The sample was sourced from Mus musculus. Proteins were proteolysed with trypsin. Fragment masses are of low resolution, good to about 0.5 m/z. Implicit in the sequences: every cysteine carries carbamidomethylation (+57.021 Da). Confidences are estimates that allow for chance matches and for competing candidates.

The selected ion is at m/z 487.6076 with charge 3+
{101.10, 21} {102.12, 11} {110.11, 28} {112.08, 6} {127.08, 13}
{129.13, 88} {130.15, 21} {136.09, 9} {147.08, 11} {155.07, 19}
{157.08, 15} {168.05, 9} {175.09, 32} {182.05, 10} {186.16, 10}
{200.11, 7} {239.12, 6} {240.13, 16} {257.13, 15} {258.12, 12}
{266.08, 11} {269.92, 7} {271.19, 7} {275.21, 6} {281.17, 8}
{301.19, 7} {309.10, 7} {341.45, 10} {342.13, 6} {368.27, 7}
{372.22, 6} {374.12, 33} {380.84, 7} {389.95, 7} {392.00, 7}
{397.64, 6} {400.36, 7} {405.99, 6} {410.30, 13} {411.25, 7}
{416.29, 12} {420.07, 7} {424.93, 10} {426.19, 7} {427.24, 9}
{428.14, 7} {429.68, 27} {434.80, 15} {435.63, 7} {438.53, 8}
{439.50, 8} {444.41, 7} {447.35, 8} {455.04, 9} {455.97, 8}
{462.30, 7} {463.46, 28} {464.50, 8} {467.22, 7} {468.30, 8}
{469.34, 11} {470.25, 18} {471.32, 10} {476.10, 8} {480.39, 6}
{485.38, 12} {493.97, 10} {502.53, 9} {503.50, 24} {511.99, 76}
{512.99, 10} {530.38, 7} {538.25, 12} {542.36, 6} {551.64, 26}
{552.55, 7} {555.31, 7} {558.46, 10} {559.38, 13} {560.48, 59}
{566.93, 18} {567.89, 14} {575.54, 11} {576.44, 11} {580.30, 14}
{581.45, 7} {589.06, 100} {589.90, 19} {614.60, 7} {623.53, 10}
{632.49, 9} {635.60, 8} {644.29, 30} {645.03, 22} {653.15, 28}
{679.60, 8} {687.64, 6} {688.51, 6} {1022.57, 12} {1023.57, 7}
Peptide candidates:
1. GVQGPPGPTGKPGRR	99%
Calculated mass: 1459.8008 Da
Precursor mass error: +0.1 ppm
Share of listed intensity explained: 38%
Backbone bonds with an ion: 9 of 14
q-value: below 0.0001
Organism: Mus musculus
Neutral mass: 1459.801 Da
Order not fixed by the main ion series: G1-V2, P8-G10, P12-R14
Fragment matches:
a2: 129.13
b2 or y1-H2O: 157.08
y1: 175.09
a3: 257.13
b4: 342.13
y11+++: 374.12
b10++: 424.93
y8++: 434.80
y9++: 463.46
y4-NH3: 468.30
y4: 485.38
y10++: 511.99
y11++: 560.48
y12++: 589.06
y13++: 653.15
y10: 1022.57
y10 M+1: 1023.57